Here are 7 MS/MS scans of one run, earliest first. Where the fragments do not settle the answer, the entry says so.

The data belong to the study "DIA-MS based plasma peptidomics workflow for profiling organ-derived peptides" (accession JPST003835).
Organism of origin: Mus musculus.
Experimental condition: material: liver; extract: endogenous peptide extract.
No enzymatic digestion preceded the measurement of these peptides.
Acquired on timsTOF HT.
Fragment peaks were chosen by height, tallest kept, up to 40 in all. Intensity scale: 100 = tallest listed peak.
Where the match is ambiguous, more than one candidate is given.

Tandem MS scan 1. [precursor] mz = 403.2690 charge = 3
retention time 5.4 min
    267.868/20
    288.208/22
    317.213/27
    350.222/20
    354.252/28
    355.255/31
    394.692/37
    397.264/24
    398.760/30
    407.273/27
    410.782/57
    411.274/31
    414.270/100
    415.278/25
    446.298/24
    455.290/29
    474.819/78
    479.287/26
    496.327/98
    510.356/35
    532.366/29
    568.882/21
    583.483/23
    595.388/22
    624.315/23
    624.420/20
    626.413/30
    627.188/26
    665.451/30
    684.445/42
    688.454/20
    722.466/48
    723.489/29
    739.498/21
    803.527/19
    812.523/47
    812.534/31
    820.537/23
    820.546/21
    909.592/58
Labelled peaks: y3 at 317.213; y4 at 414.270; y7 at 684.445; y8 at 812.534; y9 at 909.592; y9²⁺ at 455.290; y11²⁺ at 568.882; b6 at 595.388; b9²⁺ at 446.298; p-H2O³⁺ at 397.264; int KPK at 354.252; int PKAAK at 496.327
Putative peptide: AVKPKAAKPKVA, 98%

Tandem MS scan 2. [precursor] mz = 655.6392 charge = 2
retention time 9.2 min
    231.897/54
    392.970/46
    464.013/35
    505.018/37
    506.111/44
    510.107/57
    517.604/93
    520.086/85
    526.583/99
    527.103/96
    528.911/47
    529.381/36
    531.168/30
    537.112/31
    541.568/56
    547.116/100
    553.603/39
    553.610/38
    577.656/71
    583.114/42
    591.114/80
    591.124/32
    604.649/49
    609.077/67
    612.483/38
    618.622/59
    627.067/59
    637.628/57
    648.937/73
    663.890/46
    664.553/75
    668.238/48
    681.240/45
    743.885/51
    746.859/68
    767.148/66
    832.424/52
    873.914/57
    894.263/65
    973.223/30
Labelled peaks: none made
Putative peptide: not identified

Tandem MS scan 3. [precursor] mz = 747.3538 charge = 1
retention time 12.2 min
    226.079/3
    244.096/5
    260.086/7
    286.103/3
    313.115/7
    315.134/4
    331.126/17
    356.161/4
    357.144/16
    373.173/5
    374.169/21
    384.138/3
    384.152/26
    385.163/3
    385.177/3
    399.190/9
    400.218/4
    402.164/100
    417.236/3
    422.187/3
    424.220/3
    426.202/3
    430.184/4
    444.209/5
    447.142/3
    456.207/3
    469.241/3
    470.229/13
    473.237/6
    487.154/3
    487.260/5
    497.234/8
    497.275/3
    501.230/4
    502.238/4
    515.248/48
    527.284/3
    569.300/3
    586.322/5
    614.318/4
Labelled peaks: y4 at 417.236; b3 at 260.086; b4 at 331.126; b5 at 402.164; b6 at 515.248; b7 at 614.318; b4-H2O at 313.115; b5-H2O at 384.152; b6-H2O at 497.234; a5 at 374.169; a7 at 586.322; int GDA at 244.096
Putative peptide: SGDAAIVD, 90%

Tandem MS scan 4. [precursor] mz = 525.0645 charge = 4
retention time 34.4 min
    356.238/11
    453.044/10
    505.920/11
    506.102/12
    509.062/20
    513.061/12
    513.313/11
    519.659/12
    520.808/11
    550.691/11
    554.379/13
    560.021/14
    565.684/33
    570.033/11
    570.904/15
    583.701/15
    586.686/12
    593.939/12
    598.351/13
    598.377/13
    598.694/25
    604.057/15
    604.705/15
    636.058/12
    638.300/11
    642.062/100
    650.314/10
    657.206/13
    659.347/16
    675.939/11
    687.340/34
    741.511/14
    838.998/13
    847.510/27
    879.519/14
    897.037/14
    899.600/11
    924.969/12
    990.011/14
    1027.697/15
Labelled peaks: y8 at 899.600; y9 at 1027.697; y15³⁺ at 570.033; y16⁴⁺ at 453.044; y17³⁺ at 642.062; p-NH3⁴⁺ at 520.808
Putative peptide: (ac)-MDTSRVQPIKLARVTKVL, 90%

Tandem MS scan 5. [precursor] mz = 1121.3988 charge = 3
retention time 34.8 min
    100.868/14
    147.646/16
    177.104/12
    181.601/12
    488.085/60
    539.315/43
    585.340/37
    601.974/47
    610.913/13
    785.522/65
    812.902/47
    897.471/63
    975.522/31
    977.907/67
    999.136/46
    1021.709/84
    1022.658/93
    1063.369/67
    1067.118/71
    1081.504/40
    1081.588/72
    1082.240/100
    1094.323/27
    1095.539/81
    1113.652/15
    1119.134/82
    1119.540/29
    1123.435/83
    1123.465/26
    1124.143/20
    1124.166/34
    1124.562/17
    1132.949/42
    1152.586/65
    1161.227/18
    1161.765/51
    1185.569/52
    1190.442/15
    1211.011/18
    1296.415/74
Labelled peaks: none made
Putative peptide: not identified

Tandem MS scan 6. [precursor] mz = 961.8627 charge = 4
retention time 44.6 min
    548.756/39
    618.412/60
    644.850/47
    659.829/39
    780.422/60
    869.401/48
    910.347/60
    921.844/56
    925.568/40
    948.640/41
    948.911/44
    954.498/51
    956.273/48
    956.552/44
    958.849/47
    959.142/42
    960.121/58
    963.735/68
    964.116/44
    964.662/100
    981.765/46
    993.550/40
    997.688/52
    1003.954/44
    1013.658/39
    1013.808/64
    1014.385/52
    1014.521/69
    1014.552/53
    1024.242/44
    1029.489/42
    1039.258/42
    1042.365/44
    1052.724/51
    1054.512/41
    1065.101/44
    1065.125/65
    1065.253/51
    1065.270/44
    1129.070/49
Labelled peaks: none made
Putative peptide: not identified

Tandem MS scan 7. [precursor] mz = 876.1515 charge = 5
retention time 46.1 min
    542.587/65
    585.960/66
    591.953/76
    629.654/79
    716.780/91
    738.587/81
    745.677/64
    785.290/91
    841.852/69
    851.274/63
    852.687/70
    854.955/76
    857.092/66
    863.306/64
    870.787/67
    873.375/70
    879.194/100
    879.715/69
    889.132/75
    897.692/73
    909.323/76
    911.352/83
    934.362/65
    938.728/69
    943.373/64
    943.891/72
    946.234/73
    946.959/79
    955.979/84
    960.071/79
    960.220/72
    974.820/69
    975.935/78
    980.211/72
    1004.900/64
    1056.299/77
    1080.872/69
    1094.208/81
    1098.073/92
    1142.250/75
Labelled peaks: none made
Putative peptide: unknown